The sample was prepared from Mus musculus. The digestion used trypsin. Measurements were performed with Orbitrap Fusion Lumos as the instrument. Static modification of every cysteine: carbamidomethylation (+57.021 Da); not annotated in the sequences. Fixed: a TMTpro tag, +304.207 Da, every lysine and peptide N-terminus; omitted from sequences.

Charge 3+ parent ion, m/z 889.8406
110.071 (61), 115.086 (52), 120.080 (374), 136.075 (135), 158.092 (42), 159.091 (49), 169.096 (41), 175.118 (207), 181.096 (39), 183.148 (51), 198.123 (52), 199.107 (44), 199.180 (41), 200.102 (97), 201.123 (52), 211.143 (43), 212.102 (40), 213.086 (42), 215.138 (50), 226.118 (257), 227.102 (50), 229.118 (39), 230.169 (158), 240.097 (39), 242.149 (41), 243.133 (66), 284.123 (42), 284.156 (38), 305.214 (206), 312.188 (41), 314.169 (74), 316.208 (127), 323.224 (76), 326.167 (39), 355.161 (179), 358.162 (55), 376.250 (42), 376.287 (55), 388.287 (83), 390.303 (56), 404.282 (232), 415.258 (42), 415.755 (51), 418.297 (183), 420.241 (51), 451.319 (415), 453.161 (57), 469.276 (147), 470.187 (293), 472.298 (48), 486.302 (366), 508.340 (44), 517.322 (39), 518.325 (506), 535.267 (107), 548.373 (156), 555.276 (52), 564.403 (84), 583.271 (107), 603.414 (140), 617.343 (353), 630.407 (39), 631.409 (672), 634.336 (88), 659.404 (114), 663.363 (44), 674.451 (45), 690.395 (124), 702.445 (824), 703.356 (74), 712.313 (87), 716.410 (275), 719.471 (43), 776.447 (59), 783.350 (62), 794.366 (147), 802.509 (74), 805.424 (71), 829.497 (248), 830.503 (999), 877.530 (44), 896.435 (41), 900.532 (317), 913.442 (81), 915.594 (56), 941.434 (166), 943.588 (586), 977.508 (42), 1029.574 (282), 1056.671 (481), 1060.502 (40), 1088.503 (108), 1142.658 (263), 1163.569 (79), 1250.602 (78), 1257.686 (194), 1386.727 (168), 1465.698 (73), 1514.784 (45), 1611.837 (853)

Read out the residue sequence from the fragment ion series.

Neutral precursor mass: 2666.500 Da, from m/z 889.8406 at charge 3+.

y ladder as read from the C-terminus, with water plus a proton (19.018) as the base:
y1 175.118: +156.100 = R
y 486.302: +311.184 = a gap (residues unknown)
y 617.343: +131.041 = M
y 716.410: +99.067 = V
y 829.497: +113.087 = L/I
y 900.532: +71.035 = A
y 1029.574: +129.042 = E
y 1142.658: +113.084 = L/I
y 1257.686: +115.028 = D
y 1386.727: +129.041 = E
y 1514.784: +128.057 = Q
y 1611.837: +97.053 = P
Gap between the last y ion and the whole peptide (MH+): 1055.67 = a gap (residues unknown)

The b series goes from the N-terminus, and its starting value is a proton (1.007):
b1 404.282: +403.275 = V with the terminal +304.21
b2 518.325: +114.043 = N
b3 631.409: +113.084 = L/I
b4 702.445: +71.036 = A
b5 830.503: +128.058 = Q
b6 943.588: +113.085 = L/I
b7 1056.671: +113.083 = L/I

That gives VNLAQLLPQEDLEALVM<311.184>R; these steps do not settle the rest. L is written for L/I.

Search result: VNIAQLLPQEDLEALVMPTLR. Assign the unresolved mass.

The gap of 311.184 is PTL, calculated 311.185.
Total: 2666.500 Da calculated, 2666.500 Da from the precursor.

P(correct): 0.99
Interpreted peaks: 158.092: y1-NH3 | 175.118: y1 | 181.096: internal-PT-H2O | 183.148: internal-LP-CO | 198.123: internal-PQ-CO | 199.107: internal-PT | 200.102: internal-AQ | 201.123: internal-DL-CO | 211.143: internal-LP | 215.138: internal-TL | 226.118: internal-PQ | 229.118: internal-DL | 242.149: internal-QL | 243.133: internal-LE | 305.214: cleaved tag | 312.188: internal-PTL | 314.169: internal-LEA | 355.161: internal-PQE | 358.162: internal-EDL | 376.287: a1 | 404.282: b1 | 469.276: y4-NH3 | 470.187: internal-PQED | 486.302: y4 | 518.325: b2 | 583.271: internal-PQEDL | 603.414: a3 | 617.343: y5 | 631.409: b3 | 674.451: a4 | 702.445: b4 | 712.313: internal-PQEDLE | 716.410: y6 | 802.509: a5 | 829.497: y7 | 830.503: b5 | 900.532: y8 | 915.594: a6 | 943.588: b6 | 1029.574: y9 | 1056.671: b7 | 1142.658: y10 | 1257.686: y11 | 1386.727: y12 | 1514.784: y13 | 1611.837: y14